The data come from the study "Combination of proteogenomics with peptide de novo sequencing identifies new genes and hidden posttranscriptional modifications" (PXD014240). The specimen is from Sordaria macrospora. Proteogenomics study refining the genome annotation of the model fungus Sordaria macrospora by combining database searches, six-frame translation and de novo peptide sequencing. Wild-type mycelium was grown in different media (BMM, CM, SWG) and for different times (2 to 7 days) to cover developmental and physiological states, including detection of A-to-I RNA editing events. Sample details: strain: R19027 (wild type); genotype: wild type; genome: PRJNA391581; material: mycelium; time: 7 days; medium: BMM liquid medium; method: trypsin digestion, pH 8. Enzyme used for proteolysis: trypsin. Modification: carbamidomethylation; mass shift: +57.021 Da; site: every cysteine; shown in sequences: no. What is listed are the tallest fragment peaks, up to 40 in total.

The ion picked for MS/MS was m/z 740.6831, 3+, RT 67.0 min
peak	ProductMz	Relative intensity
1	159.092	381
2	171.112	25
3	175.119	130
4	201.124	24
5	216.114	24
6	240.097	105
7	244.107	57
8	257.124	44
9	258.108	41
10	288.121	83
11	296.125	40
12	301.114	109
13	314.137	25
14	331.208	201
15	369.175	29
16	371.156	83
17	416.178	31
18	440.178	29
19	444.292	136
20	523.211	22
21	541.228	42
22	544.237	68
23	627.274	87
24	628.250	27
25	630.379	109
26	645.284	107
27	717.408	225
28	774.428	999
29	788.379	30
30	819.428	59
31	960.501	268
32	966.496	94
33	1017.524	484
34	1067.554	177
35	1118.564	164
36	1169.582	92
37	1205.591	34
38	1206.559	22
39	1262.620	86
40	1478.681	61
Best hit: SAEQQTPSEGSTGWGSWLGVR
Confidence in the match: 99%
Runners-up: -
PTMs: none
Elemental formula: C95H142N28O34
Calculated mass: 2219.0243 Da
Matched intensity: 86%
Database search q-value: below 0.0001
Source protein: BTB domain-containing protein (SMACR_07310, A0A8S8ZHR1)
Protein positions: 1287-1307
Species: Sordaria macrospora
Neutral mass: 2219.027 Da
Identified fragments: y1 175.119 | y3 331.208 | y4 444.292 | y5 630.379 | y6 717.408 | y7 774.428 | y8 960.501 | y9 1017.524 | y10 1118.564 | y11 1205.591 | y12 1262.620 | y14 1478.681 | y15²⁺ 788.379 | b3 288.121 | b4 416.178 | b5 544.237 | b6 645.284 | b6-H2O 627.274 | b6-NH3 628.250 | int(LG) 171.112 | int(GW-CO) 216.114 | int(EQ-H2O) 240.097 | int(GW) 244.107 | int(QQ) 257.124 | int(EQ) 258.108 | int(PSE-H2O) 296.125 | int(PSE) 314.137 | int(PSEG) 371.156 | Imm-W 159.092